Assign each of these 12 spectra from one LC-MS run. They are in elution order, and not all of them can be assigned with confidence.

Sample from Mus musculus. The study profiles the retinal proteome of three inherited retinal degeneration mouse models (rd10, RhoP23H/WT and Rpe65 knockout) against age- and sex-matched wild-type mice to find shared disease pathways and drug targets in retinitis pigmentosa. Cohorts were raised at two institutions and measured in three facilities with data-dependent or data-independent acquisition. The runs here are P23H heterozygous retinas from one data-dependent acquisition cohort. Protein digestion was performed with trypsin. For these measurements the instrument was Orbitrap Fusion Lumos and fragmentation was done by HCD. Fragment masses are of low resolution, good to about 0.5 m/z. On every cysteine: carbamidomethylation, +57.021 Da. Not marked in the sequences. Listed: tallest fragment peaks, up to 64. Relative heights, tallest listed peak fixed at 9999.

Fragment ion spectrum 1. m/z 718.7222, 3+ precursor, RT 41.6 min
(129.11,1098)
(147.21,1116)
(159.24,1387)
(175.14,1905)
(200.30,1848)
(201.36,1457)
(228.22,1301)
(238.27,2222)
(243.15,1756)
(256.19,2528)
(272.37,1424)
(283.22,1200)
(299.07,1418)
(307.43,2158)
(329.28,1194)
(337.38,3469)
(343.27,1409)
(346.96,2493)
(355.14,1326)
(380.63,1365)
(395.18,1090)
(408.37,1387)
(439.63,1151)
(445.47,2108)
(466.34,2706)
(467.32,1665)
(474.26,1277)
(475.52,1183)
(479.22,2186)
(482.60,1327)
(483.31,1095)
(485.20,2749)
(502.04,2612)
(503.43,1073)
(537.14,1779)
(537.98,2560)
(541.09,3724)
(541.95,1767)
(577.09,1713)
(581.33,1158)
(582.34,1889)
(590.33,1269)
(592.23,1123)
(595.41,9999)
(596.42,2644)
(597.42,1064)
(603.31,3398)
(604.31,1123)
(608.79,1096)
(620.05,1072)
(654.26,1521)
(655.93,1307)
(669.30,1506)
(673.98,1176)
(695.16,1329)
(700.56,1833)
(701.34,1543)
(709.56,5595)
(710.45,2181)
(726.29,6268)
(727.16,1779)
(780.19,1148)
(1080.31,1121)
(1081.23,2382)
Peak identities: 175.14 = y1 +R; 272.37 = y2 +P; 343.27 = y3 +A; 485.20 = y5 +AA; 582.34 = y6 +P; 669.30 = y7 +S; 726.29 = y8 +G; 541.09 = y12^2; 780.19 = y18^2; 228.22 = b2 +RA; 595.41 = b6; 346.96 = b7^2 +P; 395.18 = b8^2 +P; 466.34 = b10^2 +AA; 502.04 = b11^2 +A; 129.11 = a1; 596.42 = b6 M+1; 727.16 = y8 M+1
Assignment: RAPAAQPPAAAAPSAVGSPAAAPR as its M+1 isotope, probability 0.85

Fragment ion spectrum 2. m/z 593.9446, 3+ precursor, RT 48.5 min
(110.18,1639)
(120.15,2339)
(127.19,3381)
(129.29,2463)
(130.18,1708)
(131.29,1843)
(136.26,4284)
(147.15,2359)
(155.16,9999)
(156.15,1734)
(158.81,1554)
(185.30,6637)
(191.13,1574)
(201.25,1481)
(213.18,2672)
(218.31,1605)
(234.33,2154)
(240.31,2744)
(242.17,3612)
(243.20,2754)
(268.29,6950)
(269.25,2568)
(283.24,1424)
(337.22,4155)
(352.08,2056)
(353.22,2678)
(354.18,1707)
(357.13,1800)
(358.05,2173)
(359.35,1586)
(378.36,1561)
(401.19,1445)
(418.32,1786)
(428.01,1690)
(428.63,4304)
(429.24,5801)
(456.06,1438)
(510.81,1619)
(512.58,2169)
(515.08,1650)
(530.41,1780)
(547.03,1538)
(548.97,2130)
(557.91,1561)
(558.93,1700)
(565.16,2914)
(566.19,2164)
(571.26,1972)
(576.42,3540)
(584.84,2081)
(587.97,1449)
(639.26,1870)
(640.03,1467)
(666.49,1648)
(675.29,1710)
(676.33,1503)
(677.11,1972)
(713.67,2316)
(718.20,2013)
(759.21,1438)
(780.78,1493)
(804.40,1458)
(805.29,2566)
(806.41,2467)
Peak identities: none made
Assignment: unknown

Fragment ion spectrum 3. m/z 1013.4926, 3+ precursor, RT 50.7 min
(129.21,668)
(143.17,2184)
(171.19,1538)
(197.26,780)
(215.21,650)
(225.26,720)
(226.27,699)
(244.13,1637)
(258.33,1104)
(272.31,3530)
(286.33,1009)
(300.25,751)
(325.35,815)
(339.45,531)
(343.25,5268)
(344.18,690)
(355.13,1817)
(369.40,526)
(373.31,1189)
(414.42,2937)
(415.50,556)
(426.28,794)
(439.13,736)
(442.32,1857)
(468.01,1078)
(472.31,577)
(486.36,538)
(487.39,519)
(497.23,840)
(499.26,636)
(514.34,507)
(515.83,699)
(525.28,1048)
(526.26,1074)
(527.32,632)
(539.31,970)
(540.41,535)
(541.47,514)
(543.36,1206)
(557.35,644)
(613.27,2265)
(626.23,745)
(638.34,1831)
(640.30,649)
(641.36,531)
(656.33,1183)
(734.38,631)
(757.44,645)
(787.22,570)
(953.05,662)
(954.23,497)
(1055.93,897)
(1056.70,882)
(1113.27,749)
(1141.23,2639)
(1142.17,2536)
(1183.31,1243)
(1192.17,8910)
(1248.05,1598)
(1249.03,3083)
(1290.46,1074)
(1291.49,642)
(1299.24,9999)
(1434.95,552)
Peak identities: 526.26 = y4; 613.27 = y5 +S; 734.38 = y14^2; 1113.27 = y21^2; 1192.17 = y23^2 +TG; 1249.03 = y24^2 +L; 1299.24 = y25^2 +T; 1434.95 = y28^2 +DGV; 171.19 = b2 +AV; 286.33 = b3 +D; 343.25 = b4 +G; 442.32 = b5 +V; 543.36 = b6 +T; 272.31 = b6^2; 656.33 = b7 +L; 757.44 = b8 +T; 129.21 = y1-18; 1183.31 = y23-18^2; 525.28 = b6-18; 638.34 = b7-18; 143.17 = a2; 258.33 = a3 or y2-18
Assignment: AVDGVTLTGIN(+0.98)QTGDQSGQNKPGSVSSYEK, probability 0.35 or AVDGVTLTGINQTGDQ(+0.98)SGQNKPGSVSSYEK, probability 0.20 or AVDGVTLTGINQ(+0.98)TGDQSGQNKPGSVSSYEK, probability 0.15 or AVDGVTLTGINQTGDQSGQN(+0.98)KPGSVSSYEK, probability 0.15
The doubt is over which residue is modified.

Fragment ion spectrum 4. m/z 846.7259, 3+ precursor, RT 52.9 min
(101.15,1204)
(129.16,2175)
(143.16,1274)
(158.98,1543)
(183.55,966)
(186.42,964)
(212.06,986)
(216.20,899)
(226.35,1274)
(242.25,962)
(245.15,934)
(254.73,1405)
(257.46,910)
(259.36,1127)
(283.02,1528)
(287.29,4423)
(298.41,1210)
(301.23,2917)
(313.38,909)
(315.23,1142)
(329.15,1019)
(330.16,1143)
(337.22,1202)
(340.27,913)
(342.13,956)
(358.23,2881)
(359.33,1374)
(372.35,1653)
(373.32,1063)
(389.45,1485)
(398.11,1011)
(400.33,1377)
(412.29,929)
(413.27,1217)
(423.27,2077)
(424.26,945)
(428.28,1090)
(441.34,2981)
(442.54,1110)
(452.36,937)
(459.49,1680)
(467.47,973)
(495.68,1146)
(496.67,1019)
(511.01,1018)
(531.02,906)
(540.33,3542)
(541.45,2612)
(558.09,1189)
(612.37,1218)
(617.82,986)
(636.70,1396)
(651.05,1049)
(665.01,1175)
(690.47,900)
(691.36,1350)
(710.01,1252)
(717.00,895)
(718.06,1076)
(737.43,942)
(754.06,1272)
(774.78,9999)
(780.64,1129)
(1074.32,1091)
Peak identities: none made
Assignment: unidentified

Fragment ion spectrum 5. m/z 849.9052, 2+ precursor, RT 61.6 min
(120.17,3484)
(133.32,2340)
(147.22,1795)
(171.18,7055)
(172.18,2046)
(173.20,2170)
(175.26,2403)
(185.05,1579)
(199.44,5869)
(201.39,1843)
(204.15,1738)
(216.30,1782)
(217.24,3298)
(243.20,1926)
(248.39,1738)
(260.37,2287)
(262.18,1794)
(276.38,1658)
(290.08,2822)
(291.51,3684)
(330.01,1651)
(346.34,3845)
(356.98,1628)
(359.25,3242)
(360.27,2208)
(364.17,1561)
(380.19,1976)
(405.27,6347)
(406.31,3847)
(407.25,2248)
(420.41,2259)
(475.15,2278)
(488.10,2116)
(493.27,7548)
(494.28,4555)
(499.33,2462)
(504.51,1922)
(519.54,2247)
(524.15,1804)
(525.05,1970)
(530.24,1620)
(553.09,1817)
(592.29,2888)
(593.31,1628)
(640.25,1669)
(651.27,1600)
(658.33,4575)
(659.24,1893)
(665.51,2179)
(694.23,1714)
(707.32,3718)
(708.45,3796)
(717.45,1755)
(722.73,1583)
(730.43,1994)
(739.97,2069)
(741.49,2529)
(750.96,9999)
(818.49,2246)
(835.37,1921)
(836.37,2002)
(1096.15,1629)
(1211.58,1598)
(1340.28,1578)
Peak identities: 147.22 = y1 +K; 248.39 = y2 +T; 493.27 = y5 +SAS; 592.29 = y6 +V; 707.32 = y7 +D; 836.37 = y8 +Q(+0.98); 1211.58 = y11 +DFL; 750.96 = y13^2 +CE; 199.44 = b2 +VV; 359.25 = b3 +C; 488.10 = b4 +E; 818.49 = y8-18; 171.18 = a2; 475.15 = y9^2 or y5-18; 120.17 = immonium F
Assignment: VVCEDFLQ(+0.98)DVSASTK, probability 0.80

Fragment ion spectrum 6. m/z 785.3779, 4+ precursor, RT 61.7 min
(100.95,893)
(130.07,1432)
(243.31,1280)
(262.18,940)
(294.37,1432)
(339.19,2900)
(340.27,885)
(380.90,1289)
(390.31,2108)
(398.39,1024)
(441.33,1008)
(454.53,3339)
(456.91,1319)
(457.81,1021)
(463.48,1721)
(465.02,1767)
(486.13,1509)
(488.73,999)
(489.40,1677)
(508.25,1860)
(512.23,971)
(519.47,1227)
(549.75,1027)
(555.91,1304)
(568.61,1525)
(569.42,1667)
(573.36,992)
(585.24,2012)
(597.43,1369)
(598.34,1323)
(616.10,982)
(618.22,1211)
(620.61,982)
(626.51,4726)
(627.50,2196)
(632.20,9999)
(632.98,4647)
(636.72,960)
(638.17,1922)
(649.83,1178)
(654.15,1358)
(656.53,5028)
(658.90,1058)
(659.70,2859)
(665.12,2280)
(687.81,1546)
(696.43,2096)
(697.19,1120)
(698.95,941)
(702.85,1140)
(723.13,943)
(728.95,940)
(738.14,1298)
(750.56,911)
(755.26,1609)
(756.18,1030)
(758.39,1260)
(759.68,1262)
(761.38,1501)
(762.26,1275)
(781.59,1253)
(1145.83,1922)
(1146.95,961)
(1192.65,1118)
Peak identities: 294.37 = y2 +FK; 656.53 = y5 +AQY; 1145.83 = y9; 390.31 = b7^2; 1192.65 = b21^2; 761.38 = b13^2 or b7-18; 1146.95 = y9 M+1
Assignment: RPASHQ(+0.98)TFPLQQESGQTVECTVAQYFK, probability 0.60 or RPASHQTFPLQQ(+0.98)ESGQTVECTVAQYFK, probability 0.10 or RPASHQTFPLQ(+0.98)QESGQTVECTVAQYFK, probability 0.10 or RPASHQTFPLQQESGQ(+0.98)TVECTVAQYFK, probability 0.05
The doubt is over which residue is modified.

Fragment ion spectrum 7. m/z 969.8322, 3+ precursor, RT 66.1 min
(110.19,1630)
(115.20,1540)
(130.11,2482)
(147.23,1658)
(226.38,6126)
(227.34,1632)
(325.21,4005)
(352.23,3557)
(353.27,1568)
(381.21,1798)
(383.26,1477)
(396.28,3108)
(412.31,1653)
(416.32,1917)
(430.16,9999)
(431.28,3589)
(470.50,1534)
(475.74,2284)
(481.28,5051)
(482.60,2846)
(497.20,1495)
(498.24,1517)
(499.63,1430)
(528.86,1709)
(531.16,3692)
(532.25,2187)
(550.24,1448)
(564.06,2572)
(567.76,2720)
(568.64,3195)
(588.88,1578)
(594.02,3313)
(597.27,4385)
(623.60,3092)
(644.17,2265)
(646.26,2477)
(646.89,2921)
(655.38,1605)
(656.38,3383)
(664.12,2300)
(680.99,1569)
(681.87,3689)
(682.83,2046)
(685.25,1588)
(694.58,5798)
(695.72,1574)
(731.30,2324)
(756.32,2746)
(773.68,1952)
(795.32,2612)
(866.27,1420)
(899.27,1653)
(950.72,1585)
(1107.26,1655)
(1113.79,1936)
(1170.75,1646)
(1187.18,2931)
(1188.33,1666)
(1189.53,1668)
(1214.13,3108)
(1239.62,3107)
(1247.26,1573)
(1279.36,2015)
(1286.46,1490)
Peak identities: 147.23 = y1 +K; 430.16 = y4 +PSV; 531.16 = y5 +T; 694.58 = y6 +Y; 416.32 = y7^2 +H; 594.02 = y10^2 +LEI; 1113.79 = y20^2; 1214.13 = y22^2 +SL; 352.23 = b3 +VDH; 481.28 = b4 +E; 795.32 = b7 +SLN; 866.27 = b8 +A; 597.27 = b11^2 +TPQ; 646.26 = b12^2 +V; 681.87 = b13^2 +A; 1107.26 = b20^2; 130.11 = y1-17; 412.31 = y4-18; 550.24 = b5-18; 110.19 = immonium H; 431.28 = y4 M+1; 695.72 = y6 M+1
Assignment: VDHESLNATPQVAMQVLEIHYTPSVK as its M+1 isotope, probability 0.80

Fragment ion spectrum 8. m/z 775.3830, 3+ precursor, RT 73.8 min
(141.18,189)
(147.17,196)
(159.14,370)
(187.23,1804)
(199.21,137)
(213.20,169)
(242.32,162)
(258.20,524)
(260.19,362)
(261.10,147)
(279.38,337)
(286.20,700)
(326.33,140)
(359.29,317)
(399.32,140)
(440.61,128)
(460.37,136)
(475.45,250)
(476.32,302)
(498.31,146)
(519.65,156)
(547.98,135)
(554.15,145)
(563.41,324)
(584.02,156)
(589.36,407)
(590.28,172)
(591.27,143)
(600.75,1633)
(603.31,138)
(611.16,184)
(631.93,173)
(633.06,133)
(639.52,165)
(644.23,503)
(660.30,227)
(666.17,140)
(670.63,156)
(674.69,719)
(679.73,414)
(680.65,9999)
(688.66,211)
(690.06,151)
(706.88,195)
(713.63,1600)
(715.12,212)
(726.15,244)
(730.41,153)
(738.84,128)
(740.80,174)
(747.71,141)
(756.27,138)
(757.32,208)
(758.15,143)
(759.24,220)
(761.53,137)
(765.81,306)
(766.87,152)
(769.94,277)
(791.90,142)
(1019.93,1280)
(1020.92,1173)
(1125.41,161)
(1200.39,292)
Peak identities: none made
Assignment: none found

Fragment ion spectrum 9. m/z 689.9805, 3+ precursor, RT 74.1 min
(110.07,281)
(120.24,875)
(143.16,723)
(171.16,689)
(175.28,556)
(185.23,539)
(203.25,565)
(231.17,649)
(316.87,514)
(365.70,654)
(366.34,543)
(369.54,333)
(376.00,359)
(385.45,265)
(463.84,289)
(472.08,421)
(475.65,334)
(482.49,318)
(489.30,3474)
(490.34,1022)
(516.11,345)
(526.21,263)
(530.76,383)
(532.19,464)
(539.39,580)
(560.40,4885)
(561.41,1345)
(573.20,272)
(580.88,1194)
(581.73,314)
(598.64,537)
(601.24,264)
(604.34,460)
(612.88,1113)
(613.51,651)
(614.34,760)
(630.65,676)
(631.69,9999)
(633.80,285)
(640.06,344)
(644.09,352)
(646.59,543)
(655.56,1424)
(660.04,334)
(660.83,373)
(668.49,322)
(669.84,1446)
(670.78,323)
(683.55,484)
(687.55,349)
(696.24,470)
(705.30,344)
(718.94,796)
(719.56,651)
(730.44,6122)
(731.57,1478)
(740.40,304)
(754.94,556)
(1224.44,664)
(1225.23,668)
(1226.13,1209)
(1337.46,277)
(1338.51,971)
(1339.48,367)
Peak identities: 175.28 = y1 +R; 489.30 = y4 +SNL; 560.40 = y5 +A; 730.44 = y7 +VA; 687.55 = y12^2; 231.17 = b2 +DD; 539.39 = b9^2; 1224.44 = b10 +F; 612.88 = b10^2; 1337.46 = b11 +I; 718.94 = b12^2 +V; 614.34 = y6-17; 110.07 = immonium H; 120.24 = immonium F; 490.34 = y4 M+1; 561.41 = y5 M+1; 731.57 = y7 M+1
Assignment: DDDSNFHMDFIVAASNLR as its M+1 isotope, probability 0.85

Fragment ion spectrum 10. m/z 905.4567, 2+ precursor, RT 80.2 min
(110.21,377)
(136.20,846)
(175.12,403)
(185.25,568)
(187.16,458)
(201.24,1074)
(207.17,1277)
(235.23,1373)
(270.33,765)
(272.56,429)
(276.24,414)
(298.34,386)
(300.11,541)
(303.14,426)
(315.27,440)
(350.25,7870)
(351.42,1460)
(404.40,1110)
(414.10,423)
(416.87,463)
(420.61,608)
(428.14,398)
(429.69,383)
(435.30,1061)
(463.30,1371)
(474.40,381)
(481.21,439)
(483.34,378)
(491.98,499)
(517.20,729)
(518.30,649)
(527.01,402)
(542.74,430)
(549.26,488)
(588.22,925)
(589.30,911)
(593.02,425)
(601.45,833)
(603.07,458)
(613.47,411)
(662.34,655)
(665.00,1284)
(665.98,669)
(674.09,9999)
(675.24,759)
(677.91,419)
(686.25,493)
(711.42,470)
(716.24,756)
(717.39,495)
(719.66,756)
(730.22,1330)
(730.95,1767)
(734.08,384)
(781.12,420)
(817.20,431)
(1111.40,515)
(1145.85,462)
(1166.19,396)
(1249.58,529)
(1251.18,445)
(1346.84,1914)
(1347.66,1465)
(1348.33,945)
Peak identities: 175.12 = y1 +R; 303.14 = y2 +Q; 404.40 = y3 +T; 517.20 = y4 +L; 1346.84 = y12; 674.09 = y12^2; 235.23 = b2 +AY; 350.25 = b3 +D; 463.30 = b4 +L; 665.00 = y12-18^2; 207.17 = a2; 435.30 = a4; 588.22 = y5 or y10-18^2; 136.20 = immonium Y; 351.42 = b3 M+1; 1347.66 = y12 M+1
Assignment: AYDLPGDFLTQALTQR as its M+1 isotope, probability 0.60 or AYDLPGDFLTQ(+0.98)ALTQR, probability 0.15
Either deamidation, or the instrument picked a heavier isotope.

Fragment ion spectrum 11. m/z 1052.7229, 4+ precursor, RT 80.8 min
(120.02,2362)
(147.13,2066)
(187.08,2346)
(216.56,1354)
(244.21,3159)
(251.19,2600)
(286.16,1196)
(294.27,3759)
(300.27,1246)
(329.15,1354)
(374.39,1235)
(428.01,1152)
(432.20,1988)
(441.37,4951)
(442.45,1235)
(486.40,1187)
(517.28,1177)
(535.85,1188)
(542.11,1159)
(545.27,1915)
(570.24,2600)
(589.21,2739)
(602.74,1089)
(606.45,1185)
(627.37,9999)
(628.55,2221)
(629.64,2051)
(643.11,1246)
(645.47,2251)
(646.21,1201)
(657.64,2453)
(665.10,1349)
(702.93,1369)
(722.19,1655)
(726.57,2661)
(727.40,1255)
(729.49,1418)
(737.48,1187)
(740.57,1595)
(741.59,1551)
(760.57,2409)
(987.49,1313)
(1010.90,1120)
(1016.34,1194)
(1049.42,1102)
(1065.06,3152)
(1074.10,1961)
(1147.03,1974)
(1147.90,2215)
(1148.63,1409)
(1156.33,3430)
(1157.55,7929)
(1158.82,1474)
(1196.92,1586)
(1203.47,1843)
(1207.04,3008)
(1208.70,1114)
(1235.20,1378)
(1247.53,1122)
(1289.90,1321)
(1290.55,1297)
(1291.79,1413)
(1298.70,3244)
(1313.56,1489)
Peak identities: 147.13 = y1 +K; 294.27 = y2 +F; 441.37 = y3 +F; 570.24 = y4 +E; 627.37 = y5 +G; 726.57 = y6 +V; 535.85 = y9^2 +TDQ; 1157.55 = y10 +S; 1313.56 = y12 +GV; 657.64 = y12^2; 589.21 = b5; 987.49 = b9; 1203.47 = b11 +SE; 1290.55 = b12 +S; 760.57 = b14^2 +DN; 1156.33 = b21^2; 1147.03 = b21-18^2; 251.19 = a2; 120.02 = immonium F; 442.45 = y3 M+1; 628.55 = y5 M+1; 727.40 = y6 M+1
Assignment: DYGPRPDADSESDNSDNNTIFVQGLGEGVSTDQVGEFFK as its M+1 isotope, probability 0.50 or DYGPRPDADSESDNSDNN(+0.98)TIFVQGLGEGVSTDQVGEFFK, probability 0.10 or DYGPRPDADSESDNSDN(+0.98)NTIFVQGLGEGVSTDQVGEFFK, probability 0.10 or DYGPRPDADSESDN(+0.98)SDNNTIFVQGLGEGVSTDQVGEFFK, probability 0.10

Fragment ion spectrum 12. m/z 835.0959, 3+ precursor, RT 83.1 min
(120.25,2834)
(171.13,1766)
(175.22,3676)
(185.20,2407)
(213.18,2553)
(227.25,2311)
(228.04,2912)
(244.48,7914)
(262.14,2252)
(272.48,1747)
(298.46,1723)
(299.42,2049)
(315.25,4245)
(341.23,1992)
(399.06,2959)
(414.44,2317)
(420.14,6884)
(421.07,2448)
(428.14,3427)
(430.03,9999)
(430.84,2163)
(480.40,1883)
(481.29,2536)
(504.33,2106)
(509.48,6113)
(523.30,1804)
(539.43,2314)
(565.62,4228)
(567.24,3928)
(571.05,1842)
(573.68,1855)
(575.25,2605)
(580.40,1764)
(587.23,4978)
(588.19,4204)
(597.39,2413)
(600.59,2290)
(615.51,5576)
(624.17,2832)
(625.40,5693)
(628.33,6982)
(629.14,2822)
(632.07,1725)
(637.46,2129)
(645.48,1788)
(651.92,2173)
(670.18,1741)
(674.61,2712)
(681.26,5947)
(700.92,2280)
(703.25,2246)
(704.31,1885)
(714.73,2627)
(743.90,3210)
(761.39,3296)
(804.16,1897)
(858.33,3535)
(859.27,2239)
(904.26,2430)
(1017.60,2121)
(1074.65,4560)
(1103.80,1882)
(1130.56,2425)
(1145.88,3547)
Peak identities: 175.22 = y1 +R; 587.23 = y5; 761.39 = y7 +SS; 858.33 = y8 +P; 430.03 = y8^2; 480.40 = y9^2 +T; 1074.65 = y10 +D; 573.68 = y11^2 +A; 637.46 = y12^2 +Q; 171.13 = b2 +IG; 428.14 = b4 +QE; 628.33 = b6 +SL; 904.26 = b8 +EF; 1017.60 = b9 +I; 1130.56 = b10 +L; 615.51 = b11^2 +V; 120.25 = immonium F; 629.14 = b6 M+1; 859.27 = y8 M+1
Assignment: IGQESLEFILVQADTPSSPSIDR as its M+1 isotope, probability 0.90